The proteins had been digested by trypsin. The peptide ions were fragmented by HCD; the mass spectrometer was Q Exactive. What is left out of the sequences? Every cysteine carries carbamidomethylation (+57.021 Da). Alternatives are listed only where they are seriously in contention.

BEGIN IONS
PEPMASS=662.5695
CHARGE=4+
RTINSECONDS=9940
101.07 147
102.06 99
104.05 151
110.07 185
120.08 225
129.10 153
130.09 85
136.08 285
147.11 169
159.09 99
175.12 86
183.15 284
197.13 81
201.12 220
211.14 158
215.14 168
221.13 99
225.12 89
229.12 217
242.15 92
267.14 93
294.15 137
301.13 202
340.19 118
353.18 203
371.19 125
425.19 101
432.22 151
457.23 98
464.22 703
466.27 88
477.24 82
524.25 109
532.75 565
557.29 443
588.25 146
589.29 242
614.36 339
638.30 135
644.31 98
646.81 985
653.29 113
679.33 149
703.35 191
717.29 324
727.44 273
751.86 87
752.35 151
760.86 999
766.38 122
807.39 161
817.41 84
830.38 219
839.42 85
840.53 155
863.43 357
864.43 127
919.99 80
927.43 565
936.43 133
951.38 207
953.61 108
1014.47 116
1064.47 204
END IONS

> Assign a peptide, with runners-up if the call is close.
  YHQHLQEQLDLDLSPLEYMM[+15.9949]K (prob. 90%)
  YHQHLQEQLDLDLSPLEYM[+15.9949]MK (prob. 5%)

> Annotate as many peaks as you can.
{"101.07": "imm. Q", "102.06": "imm. E", "104.05": "imm. M", "110.07": "imm. H", "129.10": "y1-H2O", "130.09": "y1-NH3", "136.08": "imm. Y", "147.11": "y1", "183.15": "internal PL-CO", "201.12": "internal LS", "211.14": "internal PL", "229.12": "internal LD", "242.15": "internal LQ", "294.15": "y2", "301.13": "b2", "340.19": "internal PLE", "353.18": "internal LQE-H2O", "371.19": "internal LQE", "425.19": "y3", "432.22": "y7-CH4SO 2+", "457.23": "internal LDLD", "464.22": "y7 2+", "524.25": "y4-CH4SO", "532.75": "b8 2+", "588.25": "y4", "589.29": "b9 2+", "638.30": "b10-NH3 2+", "646.81": "b10 2+", "653.29": "y5-CH4SO", "679.33": "b5", "703.35": "b11 2+", "717.29": "y5", "751.86": "b12-H2O 2+", "752.35": "b12-NH3 2+", "760.86": "b12 2+", "766.38": "y6-CH4SO", "807.39": "b6", "830.38": "y6", "863.43": "y7-CH4SO", "927.43": "y7", "936.43": "b7", "1014.47": "y8"}

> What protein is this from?
ATP-binding cassette sub-family F member 2 (ABCF2, Q9UG63, Homo sapiens), residues 465 to 485; the same sequence is also encoded elsewhere (other genes: 7).

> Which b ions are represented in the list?
b2, b5, b6, b7, b8, b9, b10, b11 and b12.

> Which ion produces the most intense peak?
The peak at m/z 760.86 is b12 2+: the first 12 residues (YHQHLQEQLDLD), charge 2+.